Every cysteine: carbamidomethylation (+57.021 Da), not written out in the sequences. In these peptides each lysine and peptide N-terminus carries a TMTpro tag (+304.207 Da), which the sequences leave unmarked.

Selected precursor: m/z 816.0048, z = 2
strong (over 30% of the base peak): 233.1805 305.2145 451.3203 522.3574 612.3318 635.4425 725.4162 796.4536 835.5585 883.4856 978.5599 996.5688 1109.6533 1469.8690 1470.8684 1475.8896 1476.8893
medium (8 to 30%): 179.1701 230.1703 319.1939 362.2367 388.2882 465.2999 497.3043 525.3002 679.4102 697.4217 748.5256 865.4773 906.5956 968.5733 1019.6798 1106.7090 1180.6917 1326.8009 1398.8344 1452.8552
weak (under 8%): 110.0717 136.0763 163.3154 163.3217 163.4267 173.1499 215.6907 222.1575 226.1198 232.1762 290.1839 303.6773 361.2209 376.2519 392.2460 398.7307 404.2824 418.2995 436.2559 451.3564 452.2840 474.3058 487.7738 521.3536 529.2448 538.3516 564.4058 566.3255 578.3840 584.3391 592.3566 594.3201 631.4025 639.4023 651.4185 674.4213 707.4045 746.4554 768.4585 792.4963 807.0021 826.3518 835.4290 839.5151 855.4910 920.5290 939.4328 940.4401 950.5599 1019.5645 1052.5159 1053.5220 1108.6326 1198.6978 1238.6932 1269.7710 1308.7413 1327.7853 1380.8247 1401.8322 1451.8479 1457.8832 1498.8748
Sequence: GYSLASLLAK, probability 99%
Formula: C63[13C]14H129N13[15N]4O20
Calculated monoisotopic mass: 1629.9951 Da
Error: -0.0 ppm
Neutral mass: 1629.995 Da
Order not fixed by the main ion series: none
Peak annotations: y1 (451.3203), y2 (522.3574), y3 (635.4425), y4 (748.5256), y5 (835.5585), y6 (906.5956), y7 (1019.6798), y8 (1106.7090), y9 (1269.7710), b1 (362.2367), b2 (525.3002), b3 (612.3318), b4 (725.4162), b5 (796.4536), b6 (883.4856), b7 (996.5688), b8 (1109.6533), b9 (1180.6917), b3-18 (594.3201), b4-18 (707.4045), b6-18 (865.4773), b7-18 (978.5599), a2 (497.3043), a3 (584.3391), a4 (697.4217), a5 (768.4585), a6 (855.4910), a7 (968.5733), p-18^2 (807.0021), Y immonium (136.0763), tag ion (305.2145)

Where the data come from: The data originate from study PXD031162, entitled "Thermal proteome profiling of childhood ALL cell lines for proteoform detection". Source organism: Homo sapiens. The sample: material: cells; health: childhood B cell precursor acute lymphoblastic leukemia; extract: soluble protein after heat treatment; fraction: 56. The protein sample was treated with trypsin for digestion. The measurements used Q Exactive HF as the mass spectrometer and HCD for fragmentation.